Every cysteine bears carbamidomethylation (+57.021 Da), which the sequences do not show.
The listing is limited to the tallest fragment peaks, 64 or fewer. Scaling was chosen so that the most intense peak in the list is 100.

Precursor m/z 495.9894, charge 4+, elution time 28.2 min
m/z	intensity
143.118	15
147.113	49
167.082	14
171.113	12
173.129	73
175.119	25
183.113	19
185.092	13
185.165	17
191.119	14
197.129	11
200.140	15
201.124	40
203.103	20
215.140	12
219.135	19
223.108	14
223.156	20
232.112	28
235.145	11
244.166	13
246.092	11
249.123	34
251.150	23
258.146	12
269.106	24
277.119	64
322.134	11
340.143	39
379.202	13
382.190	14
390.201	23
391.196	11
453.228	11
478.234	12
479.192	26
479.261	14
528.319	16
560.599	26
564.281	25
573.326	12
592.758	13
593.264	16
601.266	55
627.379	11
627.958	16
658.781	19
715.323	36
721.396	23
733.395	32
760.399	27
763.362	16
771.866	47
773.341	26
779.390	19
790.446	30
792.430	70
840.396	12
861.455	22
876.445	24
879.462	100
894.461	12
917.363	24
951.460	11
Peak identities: 147.113 y1; 479.192 y4; 917.363 y8; 601.266 y10 2+; 658.781 y11 2+; 715.323 y12 2+; 771.866 y13 2+; 840.396 y14 2+; 560.599 y14 3+; 627.958 y16 3+; 171.113 b2; 592.758 y10-NH3 2+; 143.118 a2; 340.143 int(AMH); 382.190 int(MHL); 453.228 int(AMHL); 479.261 int(HLID); 593.264 y10-NH3 2+ isotope
Likeliest peptide: VAMHLIDQRPPEDCGDK
Estimated confidence: 99%
Other candidates: -
Modified residues: only the fixed ones
Mass error: +4.6 ppm
Matched intensity: 29%
Backbone bonds with an ion: 10 of 16
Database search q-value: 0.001
Neutral mass: 1979.928 Da
Termini: one end was not made by the enzyme
Order taken from the database: Q8-R9, P10-D13, C14-D16

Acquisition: Protein digestion was performed with trypsin. Fragmentation technique: HCD.